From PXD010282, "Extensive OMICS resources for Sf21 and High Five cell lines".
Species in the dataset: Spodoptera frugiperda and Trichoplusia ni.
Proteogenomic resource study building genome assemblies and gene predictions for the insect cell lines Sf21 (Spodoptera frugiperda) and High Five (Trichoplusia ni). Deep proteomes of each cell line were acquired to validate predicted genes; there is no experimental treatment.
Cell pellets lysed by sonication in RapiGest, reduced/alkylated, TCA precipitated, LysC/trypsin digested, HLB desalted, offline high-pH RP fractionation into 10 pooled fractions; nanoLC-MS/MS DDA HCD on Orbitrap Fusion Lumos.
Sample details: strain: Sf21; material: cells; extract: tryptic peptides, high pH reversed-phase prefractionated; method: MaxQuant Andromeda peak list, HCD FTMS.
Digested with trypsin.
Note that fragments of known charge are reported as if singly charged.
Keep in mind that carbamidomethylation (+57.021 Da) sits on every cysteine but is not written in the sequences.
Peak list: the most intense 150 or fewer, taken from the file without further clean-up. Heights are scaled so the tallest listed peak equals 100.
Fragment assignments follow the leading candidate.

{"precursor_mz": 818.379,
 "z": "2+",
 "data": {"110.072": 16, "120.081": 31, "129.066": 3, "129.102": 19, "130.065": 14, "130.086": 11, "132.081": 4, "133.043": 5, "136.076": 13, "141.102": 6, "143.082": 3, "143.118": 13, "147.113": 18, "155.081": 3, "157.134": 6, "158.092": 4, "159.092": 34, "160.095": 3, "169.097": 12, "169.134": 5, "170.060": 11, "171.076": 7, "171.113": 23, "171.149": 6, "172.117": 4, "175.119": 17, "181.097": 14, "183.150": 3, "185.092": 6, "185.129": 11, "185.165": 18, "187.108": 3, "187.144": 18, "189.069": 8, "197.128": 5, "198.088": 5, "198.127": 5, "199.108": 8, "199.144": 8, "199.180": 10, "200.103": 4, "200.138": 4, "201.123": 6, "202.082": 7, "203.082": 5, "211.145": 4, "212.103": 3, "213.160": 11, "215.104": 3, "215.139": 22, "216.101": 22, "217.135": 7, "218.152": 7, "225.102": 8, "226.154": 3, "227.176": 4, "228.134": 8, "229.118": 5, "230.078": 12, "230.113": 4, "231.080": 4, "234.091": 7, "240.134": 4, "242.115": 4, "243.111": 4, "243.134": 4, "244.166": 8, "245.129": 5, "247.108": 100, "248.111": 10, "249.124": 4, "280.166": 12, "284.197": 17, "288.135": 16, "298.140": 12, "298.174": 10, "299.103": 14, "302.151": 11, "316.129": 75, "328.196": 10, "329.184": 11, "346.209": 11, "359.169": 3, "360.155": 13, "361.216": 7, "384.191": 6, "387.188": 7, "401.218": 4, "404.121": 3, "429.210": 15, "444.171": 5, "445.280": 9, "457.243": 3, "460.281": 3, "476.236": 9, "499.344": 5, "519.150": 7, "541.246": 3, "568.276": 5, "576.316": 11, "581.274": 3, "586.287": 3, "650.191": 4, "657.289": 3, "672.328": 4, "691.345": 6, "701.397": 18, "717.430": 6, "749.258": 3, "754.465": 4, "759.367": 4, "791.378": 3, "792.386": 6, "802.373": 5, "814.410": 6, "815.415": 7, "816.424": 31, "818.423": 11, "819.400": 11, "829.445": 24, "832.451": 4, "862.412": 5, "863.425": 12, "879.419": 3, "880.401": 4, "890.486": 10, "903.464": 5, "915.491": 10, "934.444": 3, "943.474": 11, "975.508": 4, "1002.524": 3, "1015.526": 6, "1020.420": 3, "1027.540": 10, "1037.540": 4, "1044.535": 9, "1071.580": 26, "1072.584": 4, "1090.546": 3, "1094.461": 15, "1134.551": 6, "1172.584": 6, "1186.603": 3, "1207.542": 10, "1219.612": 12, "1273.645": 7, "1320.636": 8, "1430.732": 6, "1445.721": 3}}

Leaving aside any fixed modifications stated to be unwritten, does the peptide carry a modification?
No modification to report.

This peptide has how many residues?
Length: 13 residues.

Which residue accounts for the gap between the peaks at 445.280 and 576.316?
The gap comes to 131.036. The residue that fits is methionine (M), residue mass 131.040.

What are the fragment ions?
147.113: y(1)
218.152: y(2)
346.209: y(3)
445.280: y(4)
576.316: y(5)
691.345: y(6)
934.444: y(8)
1094.461: y(9)
1207.542: y(10)
1320.636: y(11)
316.129: b(2)
429.210: b(3)
129.102: y(1)-H2O
130.086: y(1)-NH3
200.138: y(2)-H2O
201.123: y(2)-NH3
328.196: y(3)-H2O
329.184: y(3)-NH3
802.373: y(7)-NH3
288.135: a(2)
401.218: a(3)
404.121: internal CDQ
519.150: internal CDQD
133.043: imm. C(cam)
159.092: imm. W
160.095: imm. W isotope

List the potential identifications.
  WEIICDQDMVQAK - 99%

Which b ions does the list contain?
b2 and b3.

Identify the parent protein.
Formin-like protein isoform X1 (LOC118268827, A0A9R0EJM8, Spodoptera frugiperda), residues 73 to 85; it is shared, with other genes numbering 2.